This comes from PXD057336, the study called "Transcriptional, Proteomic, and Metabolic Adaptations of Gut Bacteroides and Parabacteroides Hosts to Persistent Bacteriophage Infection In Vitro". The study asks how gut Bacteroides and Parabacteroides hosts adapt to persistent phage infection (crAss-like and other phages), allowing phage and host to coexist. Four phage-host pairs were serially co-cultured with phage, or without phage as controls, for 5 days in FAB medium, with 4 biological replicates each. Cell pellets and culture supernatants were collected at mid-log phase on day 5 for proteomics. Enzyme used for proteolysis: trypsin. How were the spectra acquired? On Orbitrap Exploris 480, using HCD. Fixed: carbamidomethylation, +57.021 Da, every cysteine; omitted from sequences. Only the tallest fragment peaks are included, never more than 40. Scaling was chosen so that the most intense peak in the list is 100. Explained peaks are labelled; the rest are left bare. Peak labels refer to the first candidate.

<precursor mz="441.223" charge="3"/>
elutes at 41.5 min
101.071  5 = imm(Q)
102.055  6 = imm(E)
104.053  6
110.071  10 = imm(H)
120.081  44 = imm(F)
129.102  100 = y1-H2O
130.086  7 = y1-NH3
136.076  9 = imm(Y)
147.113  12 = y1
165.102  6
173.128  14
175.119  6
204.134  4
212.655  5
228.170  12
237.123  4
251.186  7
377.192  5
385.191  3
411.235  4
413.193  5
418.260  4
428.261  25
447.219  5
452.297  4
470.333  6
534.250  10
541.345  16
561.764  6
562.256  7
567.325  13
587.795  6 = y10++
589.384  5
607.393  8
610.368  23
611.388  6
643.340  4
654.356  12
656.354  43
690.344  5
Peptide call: FTENHYLAQAK
Chance of being right: 0.60
Alternative assignments: LPEARADYQMK (prob. 0.05)